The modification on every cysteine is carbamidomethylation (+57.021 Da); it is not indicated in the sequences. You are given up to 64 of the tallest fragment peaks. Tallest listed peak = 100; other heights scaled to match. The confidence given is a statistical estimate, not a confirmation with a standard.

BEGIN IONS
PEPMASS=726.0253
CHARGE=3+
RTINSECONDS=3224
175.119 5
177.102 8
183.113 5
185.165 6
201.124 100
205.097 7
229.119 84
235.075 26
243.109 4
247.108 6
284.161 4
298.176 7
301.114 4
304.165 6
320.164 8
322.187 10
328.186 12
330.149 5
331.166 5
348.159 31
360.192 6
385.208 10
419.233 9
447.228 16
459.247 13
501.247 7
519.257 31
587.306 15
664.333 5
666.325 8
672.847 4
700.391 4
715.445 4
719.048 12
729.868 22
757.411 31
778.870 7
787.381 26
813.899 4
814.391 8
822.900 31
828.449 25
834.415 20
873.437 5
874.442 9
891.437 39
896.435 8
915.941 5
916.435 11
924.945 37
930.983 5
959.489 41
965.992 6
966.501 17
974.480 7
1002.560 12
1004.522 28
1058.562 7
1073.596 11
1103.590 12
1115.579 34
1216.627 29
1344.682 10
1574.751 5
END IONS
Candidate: DLVGFAN(deam)NQTGVMAGLQHRF, 95% or DLVGFANN(deam)QTGVMAGLQHRF, 5%
These differ only in where the modification sits.
Formula: C95H146N28O29S
Error: +0.4 ppm
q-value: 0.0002
Neutral mass: 2175.054 Da
Peak assignments, assuming the first:
y2 322.187
y3 459.247
y4 587.306
y5 700.391
y6 757.411
y7 828.449
y8 959.489
y9 1058.562
y10 1115.579
y11 1216.627
y12 1344.682
y12++ 672.847
y13++ 729.868
y14++ 787.381
y15++ 822.900
y16++ 896.435
y17++ 924.945
y18++ 974.480
b2 229.119
b3 328.186
b4 385.208
y12-NH3++ 664.333
y14-NH3++ 778.870
y15-H2O++ 813.899
y15-NH3++ 814.391
y17-H2O++ 915.941
y17-NH3++ 916.435
a2 201.124
internal-GF-CO 177.102
internal-GF 205.097
internal-NQ 243.109
internal-AN(deam)N 301.114
internal-VGF 304.165

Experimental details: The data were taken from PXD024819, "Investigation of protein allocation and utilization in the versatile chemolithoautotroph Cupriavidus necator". The sample material stems from Cupriavidus necator H16. The protein sample was treated with trypsin for digestion. Fragment spectra were generated by HCD and measured on Q Exactive HF.